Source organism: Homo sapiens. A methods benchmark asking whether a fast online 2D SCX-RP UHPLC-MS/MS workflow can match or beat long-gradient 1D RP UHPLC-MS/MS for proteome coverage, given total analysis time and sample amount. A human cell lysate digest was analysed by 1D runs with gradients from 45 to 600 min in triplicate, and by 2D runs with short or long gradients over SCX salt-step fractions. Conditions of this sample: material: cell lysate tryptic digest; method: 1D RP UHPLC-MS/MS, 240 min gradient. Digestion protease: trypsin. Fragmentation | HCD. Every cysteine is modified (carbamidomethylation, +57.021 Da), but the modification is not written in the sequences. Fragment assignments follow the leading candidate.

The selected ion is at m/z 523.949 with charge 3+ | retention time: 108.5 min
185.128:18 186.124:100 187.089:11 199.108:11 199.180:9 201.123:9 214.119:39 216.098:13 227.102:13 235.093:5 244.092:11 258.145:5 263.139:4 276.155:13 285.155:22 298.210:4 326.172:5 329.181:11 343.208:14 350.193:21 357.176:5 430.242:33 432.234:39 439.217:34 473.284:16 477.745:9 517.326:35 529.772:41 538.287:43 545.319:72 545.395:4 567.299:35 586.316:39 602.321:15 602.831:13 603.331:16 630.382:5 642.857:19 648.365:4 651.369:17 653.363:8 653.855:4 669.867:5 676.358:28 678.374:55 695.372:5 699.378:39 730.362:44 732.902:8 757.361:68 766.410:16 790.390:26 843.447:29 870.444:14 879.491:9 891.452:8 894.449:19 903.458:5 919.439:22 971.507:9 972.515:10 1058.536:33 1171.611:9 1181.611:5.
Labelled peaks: 186.124 a_2 | 678.374 y_12^2+ | 730.362 y_6 | 529.772 y_9^2+ | 586.316 y_10^2+ | 214.119 b_2 | 567.299 y_5 | 430.242 y_4 | 1058.536 y_9 | 843.447 y_7 | 285.155 b_3 | 642.857 y_11^2+ | 185.128 internal-AL | 343.208 y_3 | 216.098 internal-SQ | 329.181 internal-LSQ | 972.515 y_8 M+1 | 971.507 y_8 | 201.123 internal-LS | 477.745 y_8-17^2+ | 1171.611 y_10 | 669.867 y_12-17^2+ | 298.210 internal-ALL
Leading candidate: NVALLSQLYHSPAR picked at isotope +1, probability 90%
PTMs: none | Formula: C70H113N21O20 | Calculated mass: 1567.8471 Da | Explained intensity: 46% | Protein: ELAV-like protein 1 (ELAVL1, Q15717) | Position in protein: 192-205 | Taxon: Homo sapiens | Measured neutral mass: 1568.825 Da (M+1 peak) | Residues whose order the peaks leave open: N1-V2, P12-R14